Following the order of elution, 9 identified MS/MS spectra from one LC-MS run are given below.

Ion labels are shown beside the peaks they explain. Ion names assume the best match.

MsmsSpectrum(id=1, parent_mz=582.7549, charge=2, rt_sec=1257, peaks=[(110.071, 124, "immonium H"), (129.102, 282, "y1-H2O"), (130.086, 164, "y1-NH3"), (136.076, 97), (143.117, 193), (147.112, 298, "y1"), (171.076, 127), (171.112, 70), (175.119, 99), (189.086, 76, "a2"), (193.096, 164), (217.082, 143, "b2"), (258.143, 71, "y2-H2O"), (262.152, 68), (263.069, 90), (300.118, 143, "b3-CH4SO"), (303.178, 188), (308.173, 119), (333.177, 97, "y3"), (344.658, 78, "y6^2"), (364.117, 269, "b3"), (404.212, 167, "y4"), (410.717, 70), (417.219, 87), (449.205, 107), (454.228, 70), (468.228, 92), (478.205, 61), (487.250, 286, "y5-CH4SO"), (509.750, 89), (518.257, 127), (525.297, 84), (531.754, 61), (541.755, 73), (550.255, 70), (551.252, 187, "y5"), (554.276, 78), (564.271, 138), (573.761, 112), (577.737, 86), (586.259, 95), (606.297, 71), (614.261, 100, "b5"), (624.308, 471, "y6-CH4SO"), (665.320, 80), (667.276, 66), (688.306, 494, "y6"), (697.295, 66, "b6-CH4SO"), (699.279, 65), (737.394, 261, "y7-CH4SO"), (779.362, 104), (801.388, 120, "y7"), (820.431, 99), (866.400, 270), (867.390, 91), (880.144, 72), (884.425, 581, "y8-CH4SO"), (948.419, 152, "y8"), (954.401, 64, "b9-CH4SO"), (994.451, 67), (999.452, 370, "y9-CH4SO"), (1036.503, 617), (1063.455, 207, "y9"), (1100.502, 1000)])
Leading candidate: TDM[+15.9949]IHM[+15.9949]AGEK - 99%
Neutral mass: 1163.495 Da

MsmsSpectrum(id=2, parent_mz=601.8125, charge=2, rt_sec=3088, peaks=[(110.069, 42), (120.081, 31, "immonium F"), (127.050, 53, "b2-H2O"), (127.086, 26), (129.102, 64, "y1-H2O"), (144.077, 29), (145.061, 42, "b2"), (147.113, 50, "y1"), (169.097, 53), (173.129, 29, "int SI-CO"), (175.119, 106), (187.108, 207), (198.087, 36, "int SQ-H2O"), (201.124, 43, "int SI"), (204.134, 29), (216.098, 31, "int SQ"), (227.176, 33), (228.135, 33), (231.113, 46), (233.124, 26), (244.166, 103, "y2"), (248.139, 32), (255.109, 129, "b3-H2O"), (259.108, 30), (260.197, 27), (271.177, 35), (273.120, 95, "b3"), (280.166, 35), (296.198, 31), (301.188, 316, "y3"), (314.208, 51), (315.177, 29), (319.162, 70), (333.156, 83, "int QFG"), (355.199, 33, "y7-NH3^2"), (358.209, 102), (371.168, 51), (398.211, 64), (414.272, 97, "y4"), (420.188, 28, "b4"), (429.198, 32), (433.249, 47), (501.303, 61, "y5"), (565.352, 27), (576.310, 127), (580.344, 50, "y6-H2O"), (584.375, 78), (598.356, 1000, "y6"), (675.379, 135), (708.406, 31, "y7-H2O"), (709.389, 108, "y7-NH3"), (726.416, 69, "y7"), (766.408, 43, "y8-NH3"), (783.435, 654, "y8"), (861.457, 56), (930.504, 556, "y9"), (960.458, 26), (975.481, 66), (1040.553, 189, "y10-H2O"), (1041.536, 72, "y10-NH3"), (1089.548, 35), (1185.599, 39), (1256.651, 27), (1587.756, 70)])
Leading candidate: GSQFGQPSIGPK - 99%
Neutral mass: 1201.610 Da

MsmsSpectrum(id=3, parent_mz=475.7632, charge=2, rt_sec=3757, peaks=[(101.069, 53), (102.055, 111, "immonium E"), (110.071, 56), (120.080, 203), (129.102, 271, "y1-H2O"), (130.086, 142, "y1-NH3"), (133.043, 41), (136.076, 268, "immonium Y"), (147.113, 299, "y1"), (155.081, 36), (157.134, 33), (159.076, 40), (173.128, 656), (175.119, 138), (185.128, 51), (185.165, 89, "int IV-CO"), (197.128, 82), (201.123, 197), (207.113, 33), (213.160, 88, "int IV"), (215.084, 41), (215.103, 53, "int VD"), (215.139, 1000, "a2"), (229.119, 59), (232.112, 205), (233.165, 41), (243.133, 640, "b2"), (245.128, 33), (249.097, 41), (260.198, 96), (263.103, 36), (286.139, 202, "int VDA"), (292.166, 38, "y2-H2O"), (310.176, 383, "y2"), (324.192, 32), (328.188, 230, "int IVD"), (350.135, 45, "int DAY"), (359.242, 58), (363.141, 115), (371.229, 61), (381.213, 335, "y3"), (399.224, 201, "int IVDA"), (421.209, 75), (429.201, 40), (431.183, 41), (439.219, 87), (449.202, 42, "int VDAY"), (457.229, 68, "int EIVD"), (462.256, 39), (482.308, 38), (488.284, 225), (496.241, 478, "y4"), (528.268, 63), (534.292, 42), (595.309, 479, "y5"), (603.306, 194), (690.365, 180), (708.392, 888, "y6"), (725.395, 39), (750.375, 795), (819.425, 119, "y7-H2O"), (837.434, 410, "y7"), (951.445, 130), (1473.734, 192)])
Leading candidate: LEIVDAYK - 99%
Neutral mass: 949.512 Da
Probably mixed in: TVFDEAIR/2 at m/z 475.75, with 175.119 y1; 201.123 b2; 359.242 y3; 488.284 y4; 603.306 y5; 750.375 y6

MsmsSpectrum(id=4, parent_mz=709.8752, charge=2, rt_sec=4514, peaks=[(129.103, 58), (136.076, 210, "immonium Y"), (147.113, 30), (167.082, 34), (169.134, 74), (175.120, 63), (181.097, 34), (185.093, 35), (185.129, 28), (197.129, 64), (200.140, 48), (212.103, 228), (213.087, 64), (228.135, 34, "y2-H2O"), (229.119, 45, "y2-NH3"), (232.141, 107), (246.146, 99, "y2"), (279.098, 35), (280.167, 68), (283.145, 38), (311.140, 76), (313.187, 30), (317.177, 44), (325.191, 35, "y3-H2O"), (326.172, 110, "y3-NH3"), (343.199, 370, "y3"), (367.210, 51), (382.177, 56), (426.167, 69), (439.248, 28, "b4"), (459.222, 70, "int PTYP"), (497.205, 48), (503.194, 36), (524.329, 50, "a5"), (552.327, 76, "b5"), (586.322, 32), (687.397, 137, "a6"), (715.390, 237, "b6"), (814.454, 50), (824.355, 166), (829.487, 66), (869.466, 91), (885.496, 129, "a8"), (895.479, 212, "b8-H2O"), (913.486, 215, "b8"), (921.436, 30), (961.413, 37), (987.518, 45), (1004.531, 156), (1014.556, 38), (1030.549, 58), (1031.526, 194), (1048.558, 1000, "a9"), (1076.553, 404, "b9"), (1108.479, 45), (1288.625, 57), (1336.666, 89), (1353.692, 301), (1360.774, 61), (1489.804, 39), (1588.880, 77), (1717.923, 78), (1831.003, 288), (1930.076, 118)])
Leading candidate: RPANIYPTYPNL - 99%
Neutral mass: 1417.736 Da

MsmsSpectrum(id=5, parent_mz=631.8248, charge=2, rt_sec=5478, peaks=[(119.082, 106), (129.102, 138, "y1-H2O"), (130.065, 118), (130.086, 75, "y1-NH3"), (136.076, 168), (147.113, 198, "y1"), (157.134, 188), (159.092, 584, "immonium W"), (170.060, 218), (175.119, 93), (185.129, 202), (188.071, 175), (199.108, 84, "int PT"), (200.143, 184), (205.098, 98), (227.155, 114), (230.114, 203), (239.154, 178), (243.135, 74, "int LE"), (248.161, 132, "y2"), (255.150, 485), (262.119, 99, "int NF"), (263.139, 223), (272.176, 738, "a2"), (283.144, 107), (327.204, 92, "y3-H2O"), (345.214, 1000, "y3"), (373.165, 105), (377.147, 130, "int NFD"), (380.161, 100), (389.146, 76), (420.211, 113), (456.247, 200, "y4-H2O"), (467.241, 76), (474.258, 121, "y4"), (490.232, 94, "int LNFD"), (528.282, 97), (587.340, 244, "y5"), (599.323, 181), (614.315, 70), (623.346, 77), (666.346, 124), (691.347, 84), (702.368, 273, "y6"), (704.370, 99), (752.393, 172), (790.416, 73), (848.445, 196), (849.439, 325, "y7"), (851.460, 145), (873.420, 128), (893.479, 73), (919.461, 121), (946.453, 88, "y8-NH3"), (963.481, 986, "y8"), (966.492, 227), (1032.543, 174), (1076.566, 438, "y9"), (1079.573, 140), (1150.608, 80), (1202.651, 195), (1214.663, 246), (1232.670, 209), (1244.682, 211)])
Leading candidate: WLNFDLEPTK - 99%
Neutral mass: 1261.635 Da
Probably mixed in: TQLEVYSFFK/2 at m/z 631.33, with 230.114 b2; 528.282 y4; 691.347 y5; 790.416 y6; 919.461 y7; 1032.543 y8

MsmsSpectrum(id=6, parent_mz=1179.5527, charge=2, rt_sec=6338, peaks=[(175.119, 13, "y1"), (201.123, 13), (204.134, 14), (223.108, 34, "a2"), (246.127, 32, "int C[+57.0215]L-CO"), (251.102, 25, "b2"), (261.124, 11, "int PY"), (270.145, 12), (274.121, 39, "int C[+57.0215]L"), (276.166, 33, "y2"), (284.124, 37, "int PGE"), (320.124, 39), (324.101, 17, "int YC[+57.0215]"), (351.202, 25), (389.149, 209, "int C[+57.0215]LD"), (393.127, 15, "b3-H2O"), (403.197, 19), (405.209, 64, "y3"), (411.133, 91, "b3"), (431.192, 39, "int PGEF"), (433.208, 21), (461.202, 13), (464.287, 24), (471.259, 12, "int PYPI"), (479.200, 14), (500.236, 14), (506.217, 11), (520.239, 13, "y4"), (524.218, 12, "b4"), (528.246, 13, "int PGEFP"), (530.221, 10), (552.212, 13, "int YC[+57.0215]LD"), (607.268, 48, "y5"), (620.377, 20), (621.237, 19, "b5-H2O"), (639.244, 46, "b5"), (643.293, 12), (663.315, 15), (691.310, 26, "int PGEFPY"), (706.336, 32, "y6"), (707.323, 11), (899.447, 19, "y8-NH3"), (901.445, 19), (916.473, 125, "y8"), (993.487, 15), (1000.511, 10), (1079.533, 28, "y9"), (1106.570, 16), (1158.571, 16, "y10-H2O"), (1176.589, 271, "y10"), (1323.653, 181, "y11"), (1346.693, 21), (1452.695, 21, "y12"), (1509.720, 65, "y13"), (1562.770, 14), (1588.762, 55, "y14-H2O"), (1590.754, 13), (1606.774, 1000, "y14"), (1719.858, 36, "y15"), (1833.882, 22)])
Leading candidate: SYC[+57.0215]LDIPGEFPYPIVSDETR - 99%
Neutral mass: 2357.091 Da
Probably mixed in: SSIETVEDYNLIEEDGVLFGK/2 at m/z 1179.07, with 204.134 y2; 351.202 y3; 464.287 y4; 620.377 y6; 993.487 y9; 1106.570 y10

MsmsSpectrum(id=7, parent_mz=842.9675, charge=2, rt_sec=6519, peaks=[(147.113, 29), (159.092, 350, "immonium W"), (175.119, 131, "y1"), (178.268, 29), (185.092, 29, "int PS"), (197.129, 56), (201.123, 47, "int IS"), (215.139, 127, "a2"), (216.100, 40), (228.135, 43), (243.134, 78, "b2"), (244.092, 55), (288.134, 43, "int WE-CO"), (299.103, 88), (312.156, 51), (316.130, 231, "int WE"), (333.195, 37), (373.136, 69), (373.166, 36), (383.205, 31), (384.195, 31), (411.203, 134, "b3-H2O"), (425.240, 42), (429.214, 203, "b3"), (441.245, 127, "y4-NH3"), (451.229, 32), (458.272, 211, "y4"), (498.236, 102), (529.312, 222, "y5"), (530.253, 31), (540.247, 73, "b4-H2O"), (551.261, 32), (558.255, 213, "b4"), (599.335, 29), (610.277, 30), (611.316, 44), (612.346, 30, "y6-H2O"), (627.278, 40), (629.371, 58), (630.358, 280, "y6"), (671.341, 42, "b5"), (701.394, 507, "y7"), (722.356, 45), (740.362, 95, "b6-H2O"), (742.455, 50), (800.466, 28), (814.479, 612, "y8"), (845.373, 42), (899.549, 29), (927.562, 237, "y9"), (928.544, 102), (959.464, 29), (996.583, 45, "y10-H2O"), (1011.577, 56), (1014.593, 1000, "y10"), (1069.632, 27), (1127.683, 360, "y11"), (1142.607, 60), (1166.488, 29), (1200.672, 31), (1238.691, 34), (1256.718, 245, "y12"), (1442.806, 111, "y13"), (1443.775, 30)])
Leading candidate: EIWEISILATAPSVR - 99%
Neutral mass: 1683.920 Da

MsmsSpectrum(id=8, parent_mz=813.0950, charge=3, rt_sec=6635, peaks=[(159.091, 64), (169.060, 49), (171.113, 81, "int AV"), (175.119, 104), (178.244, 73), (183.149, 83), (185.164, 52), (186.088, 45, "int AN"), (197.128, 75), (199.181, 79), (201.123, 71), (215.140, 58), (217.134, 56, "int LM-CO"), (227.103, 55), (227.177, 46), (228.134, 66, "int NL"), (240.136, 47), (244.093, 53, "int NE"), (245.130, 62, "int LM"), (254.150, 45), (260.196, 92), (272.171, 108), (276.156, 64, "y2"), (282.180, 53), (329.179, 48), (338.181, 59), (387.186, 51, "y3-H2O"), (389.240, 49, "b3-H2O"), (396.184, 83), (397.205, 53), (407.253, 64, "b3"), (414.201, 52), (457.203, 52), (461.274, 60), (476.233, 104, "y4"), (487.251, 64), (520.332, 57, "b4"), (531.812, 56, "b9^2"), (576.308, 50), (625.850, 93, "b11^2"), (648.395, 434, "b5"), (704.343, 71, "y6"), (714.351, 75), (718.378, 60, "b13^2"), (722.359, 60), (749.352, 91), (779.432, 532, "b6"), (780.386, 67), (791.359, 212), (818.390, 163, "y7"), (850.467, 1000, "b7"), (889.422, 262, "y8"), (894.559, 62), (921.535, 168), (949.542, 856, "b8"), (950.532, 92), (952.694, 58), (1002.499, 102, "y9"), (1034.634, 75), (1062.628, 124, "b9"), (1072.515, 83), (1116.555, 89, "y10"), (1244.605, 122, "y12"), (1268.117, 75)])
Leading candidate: RLHIQMAVLMGANLANEVAEEK - 99%
Neutral mass: 2436.263 Da

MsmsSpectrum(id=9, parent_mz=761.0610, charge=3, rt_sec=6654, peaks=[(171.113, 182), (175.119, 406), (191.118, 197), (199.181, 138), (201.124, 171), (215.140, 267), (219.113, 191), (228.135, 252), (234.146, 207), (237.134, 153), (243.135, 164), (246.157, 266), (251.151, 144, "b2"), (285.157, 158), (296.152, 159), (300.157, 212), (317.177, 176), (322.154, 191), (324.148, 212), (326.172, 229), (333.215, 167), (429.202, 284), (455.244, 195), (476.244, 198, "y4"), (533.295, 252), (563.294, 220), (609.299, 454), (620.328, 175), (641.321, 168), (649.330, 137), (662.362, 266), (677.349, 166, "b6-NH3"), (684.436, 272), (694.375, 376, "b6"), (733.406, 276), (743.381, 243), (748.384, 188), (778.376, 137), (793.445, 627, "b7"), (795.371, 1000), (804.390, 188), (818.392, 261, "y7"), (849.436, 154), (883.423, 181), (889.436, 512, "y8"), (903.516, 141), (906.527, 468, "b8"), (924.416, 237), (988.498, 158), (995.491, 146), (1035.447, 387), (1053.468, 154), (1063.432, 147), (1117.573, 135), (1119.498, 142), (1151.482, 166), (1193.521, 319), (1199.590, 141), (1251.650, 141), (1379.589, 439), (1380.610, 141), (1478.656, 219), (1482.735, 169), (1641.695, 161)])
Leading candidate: LHIQMAVLMGANLANEVAEEK - 90%
Neutral mass: 2280.161 Da

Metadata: Recorded for this sample: organism: Cuerna striata; material: spermatostyles (pooled from several males); extract: SDS-PAGE gel slice, in-gel tryptic digest; fraction: gel slice 4. Digestion protease: trypsin. These spectra were measured on Orbitrap Fusion Lumos.